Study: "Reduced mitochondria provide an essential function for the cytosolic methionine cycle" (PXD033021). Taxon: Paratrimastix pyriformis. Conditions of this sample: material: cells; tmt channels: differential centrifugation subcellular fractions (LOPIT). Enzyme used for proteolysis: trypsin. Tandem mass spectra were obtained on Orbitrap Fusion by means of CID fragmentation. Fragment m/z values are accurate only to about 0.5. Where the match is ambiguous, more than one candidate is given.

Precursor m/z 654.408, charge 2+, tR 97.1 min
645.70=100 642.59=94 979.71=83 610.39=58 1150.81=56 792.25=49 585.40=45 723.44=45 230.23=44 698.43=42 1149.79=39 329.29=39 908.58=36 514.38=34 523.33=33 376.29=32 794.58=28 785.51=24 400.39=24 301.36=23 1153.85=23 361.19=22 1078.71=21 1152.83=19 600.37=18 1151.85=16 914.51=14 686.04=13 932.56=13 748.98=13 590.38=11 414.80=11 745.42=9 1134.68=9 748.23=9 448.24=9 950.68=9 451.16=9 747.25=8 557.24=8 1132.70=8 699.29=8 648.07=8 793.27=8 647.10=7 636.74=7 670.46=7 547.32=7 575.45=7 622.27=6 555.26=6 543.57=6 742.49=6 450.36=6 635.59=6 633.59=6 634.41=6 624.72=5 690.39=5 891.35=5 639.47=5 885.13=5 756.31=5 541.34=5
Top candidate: [TMT6plex]-VANALSFK[TMT6plex] (prob. 99%)
Elemental formula: C55[13C]8H104N12[15N]2O15; Calculated monoisotopic mass: 1306.8015 Da; Explained intensity: 51%; Bonds covered: 7 of 7; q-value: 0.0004; Protein's organism: Paratrimastix pyriformis; Order taken from the database: none
Fragment assignments: 376.29 y1 +K[TMT6plex], 523.33 y2 +F, 610.39 y3 +S, 723.44 y4 +L, 794.58 y5 +A, 908.58 y6 +N, 979.71 y7 +A, 329.29 b1 +[TMT6plex]-V, 400.39 b2 +A, 514.38 b3 +N, 585.40 b4 +A, 698.43 b5 +L, 785.51 b6 +S, 932.56 b7 +F, 914.51 b7-H2O, 301.36 a1, 670.46 a5, 645.70 precursor-H2O²⁺, 699.29 b5 iso1